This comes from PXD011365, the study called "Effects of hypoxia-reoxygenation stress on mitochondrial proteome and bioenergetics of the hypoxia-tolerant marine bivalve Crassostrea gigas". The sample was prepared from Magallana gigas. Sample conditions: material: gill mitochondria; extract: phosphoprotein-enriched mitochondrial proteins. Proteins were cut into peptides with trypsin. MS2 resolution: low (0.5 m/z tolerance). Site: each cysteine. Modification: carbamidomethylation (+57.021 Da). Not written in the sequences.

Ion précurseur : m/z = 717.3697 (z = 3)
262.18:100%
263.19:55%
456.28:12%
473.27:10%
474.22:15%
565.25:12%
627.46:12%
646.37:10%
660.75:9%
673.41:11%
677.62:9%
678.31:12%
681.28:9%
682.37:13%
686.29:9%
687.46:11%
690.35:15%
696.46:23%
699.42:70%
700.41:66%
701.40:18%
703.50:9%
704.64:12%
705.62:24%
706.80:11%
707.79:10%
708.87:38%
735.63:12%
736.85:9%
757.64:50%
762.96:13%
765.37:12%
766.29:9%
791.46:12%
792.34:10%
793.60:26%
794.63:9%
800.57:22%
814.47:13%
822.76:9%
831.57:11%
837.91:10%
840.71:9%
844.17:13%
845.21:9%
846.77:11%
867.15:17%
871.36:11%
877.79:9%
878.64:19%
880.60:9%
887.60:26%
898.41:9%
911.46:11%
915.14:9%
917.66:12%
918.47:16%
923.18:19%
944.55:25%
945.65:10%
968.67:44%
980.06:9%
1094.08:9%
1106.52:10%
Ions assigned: 565.25 is y4, 678.31 is y5 +I, 1106.52 is y9, 627.46 is y10 2+ +F, 708.87 is y11 2+ +Y, 765.37 is y12 2+ +I, 968.67 is y16 2+, 793.60 is b14 2+, 867.15 is b15 2+ +F
Rank 1: DVTFSAIYFPLFAIFNER (prob. 0.99)
Elemental formula: C105H148N22O27 | Precursor error: -0.5 ppm | Matched intensity: 16% | Backbone bonds with an ion: 8 of 17 | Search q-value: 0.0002 | Measured neutral mass: 2149.087 Da | Residues whose order the peaks leave open: D1-V2, T3-A6, P10-A13, N16-R18